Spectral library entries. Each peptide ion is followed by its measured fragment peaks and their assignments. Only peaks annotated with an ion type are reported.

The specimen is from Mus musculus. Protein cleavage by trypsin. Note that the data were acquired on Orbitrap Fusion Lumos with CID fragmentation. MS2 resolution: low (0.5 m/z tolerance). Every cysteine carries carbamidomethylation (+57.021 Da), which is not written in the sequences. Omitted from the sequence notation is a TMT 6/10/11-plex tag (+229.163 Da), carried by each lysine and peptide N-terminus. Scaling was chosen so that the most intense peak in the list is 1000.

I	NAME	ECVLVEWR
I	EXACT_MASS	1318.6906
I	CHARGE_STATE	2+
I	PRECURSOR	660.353
mass=361.22;height=824 = y2
mass=490.08;height=81 = y3
mass=519.07;height=56 = b2
mass=589.31;height=60 = y4
mass=618.18;height=171 = b3
mass=651.40;height=275 = precursor-H2O++
mass=685.19;height=44 = y5-NH3
mass=702.33;height=54 = y5
mass=731.30;height=235 = b4
mass=801.30;height=60 = y6
mass=830.36;height=284 = b5
mass=931.41;height=57 = a6
mass=944.33;height=121 = y7-NH3
mass=959.42;height=1000 = b6
mass=960.25;height=65 = b6 isotope
mass=961.33;height=146 = y7
mass=962.41;height=50 = y7 isotope
How sure: firm, 99%

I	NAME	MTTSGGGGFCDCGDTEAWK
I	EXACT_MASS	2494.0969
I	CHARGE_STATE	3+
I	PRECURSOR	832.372
mass=376.27;height=497 = y1
mass=377.34;height=49 = y1 isotope
mass=462.22;height=36 = b2
mass=513.21;height=37 = b9++
mass=562.29;height=759 = y2
mass=593.25;height=35 = b10++
mass=598.33;height=41 = y8++
mass=633.37;height=422 = y3
mass=634.31;height=71 = y3 isotope
mass=650.36;height=137 = b4
mass=655.79;height=43 = y9++
mass=707.28;height=49 = b5
mass=730.70;height=52 = b12++
mass=735.77;height=97 = y10++
mass=759.32;height=65 = b13++
mass=762.36;height=138 = y4
mass=763.35;height=36 = y4 isotope
mass=764.18;height=86 = b6
mass=800.34;height=81 = y11-H2O++
mass=804.39;height=105 = b7-NH3
mass=816.91;height=50 = b14++
mass=858.36;height=93 = b15-H2O++
mass=863.35;height=103 = y5
mass=866.33;height=45 = y13++
mass=867.27;height=325 = b15++
mass=922.89;height=465 = b16-H2O++
mass=931.86;height=277 = b16++
mass=958.43;height=478 = b17-H2O++
mass=1025.42;height=194 = b9
mass=1035.49;height=68 = y7
mass=1051.36;height=150 = b18-H2O++
mass=1060.52;height=1000 = b18++
mass=1185.50;height=89 = b10
mass=1195.54;height=36 = y8
mass=1300.48;height=41 = b11
mass=1460.70;height=68 = b12
mass=1632.70;height=47 = b14
mass=1933.62;height=37 = b17
How sure: firm, 99%